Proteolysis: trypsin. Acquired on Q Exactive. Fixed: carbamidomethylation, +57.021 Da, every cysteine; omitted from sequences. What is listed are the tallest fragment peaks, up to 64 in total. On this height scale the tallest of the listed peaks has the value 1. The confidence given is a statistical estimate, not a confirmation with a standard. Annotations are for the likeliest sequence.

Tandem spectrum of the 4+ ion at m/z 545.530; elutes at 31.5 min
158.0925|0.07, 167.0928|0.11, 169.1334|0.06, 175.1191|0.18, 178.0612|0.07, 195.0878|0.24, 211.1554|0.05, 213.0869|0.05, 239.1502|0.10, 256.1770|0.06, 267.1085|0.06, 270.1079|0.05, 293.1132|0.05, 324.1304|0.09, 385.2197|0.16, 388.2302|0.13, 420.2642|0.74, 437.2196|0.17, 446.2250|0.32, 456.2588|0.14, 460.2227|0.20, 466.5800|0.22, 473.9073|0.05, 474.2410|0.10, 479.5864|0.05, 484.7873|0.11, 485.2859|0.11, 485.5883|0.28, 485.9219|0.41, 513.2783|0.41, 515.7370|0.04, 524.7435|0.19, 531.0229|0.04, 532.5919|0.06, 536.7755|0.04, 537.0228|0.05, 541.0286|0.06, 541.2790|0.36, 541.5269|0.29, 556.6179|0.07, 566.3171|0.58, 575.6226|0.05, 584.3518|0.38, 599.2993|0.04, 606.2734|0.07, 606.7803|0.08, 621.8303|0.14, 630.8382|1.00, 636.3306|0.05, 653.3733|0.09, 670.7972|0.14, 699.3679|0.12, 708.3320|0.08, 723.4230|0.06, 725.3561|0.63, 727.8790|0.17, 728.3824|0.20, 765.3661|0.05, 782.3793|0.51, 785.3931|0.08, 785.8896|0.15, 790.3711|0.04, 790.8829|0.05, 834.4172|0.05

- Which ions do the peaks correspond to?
  175.1191 (y1 +R) | 388.2302 (y4 +AAA) | 584.3518 (y6 +PV) | 420.2642 (y8^2+ +VR) | 484.7873 (y9^2+ +E) | 566.3171 (y10^2+ +Y) | 630.8382 (y11^2+ +E) | 699.3679 (y12^2+ +H) | 466.5800 (y12^3+) | 727.8790 (y13^2+ +G) | 485.5883 (y13^3+) | 785.3931 (y14^2+ +D) | 256.1770 (b2 +RV) | 385.2197 (b3 +E) | 456.2588 (b4 +A) | 513.2783 (b5 +G) | 725.3561 (b7 +PD) | 782.3793 (b8 +G) | 460.2227 (b9^2+ +H) | 524.7435 (b10^2+ +E) | 606.2734 (b11^2+ +Y) | 670.7972 (b12^2+ +E) | 532.5919 (b14^3+ +VR) | 158.0925 (y1-NH3) | 723.4230 (y7-NH3) | 621.8303 (y11-H2O^2+) | 239.1502 (b2-NH3) | 708.3320 (b7-NH3) | 515.7370 (b10-H2O^2+) | 485.2859 (a5) | 541.0286 (precursor-H2O^4+) | 541.2790 (precursor-NH3^4+) | 167.0928 (GH-CO internal) | 195.0878 (GH internal) | 213.0869 (PD internal) | 267.1085 (HE internal) | 270.1079 (GPD internal) | 293.1132 (EY internal) | 324.1304 (GHE internal) | 485.9219 (y13^3+ isotope) | 541.5269 (precursor-NH3^4+ isotope) | 606.7803 (b11^2+ isotope) | 728.3824 (y13^2+ isotope)

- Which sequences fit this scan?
  1. RVEAGPDGHEYEVRPVAAAR [99%]

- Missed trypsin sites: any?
  Missed cleavages: 1; C-terminal to R1.